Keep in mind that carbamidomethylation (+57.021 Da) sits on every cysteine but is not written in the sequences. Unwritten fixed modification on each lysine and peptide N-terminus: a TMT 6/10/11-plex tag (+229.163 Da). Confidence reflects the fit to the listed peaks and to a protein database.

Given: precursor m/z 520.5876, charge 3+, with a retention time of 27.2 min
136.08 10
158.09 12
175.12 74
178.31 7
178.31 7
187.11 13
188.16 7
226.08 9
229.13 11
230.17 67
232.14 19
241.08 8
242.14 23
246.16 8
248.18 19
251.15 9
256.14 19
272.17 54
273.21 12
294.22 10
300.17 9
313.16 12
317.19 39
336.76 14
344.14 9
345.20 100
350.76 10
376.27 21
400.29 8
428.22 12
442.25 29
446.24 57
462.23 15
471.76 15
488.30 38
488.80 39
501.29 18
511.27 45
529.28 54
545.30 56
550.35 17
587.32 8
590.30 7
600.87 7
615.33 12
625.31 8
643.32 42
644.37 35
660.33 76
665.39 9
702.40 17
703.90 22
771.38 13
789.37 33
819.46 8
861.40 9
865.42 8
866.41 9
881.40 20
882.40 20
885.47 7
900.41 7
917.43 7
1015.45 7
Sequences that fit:
1) DPSNQEDVEAAR: high
PTMs: only the fixed ones | Formula: C60[13C]4H103N18[15N]O26 | Calculated monoisotopic mass: 1558.7426 Da | Error: -1.1 ppm | Share of listed intensity explained: 57% | Cleavages seen: 11 of 11 | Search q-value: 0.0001 | Taxon: Mus musculus | Observed mass: 1558.741 Da | Order not shown by the fragments: none
Annotated peaks: 345.20 b1 | 660.33 y6 | 175.12 y1 | 230.17 whole tag | 446.24 y4 | 545.30 y5 | 529.28 b3 | 511.27 b3-H2O | 643.32 b4 | 317.19 y3 | 789.37 y7 | 442.25 b2 | 501.29 a3 | 771.38 b5 | 615.33 a4 | 158.09 y1-NH3 | 428.22 y4-H2O | 229.13 y2-NH3 | 300.17 y3-NH3 | 344.14 EDV internal | 625.31 b4-H2O | 246.16 y2 | 917.43 y8 | 1015.45 b7

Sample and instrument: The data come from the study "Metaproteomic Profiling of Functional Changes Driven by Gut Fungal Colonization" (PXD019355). Origin (species): Mus musculus. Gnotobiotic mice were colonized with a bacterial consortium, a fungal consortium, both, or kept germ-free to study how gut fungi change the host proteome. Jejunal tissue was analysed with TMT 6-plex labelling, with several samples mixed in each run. Conditions of this sample: material: jejunal tissue. Proteins were proteolysed with trypsin. How were the spectra acquired? On Orbitrap Fusion Lumos, using HCD.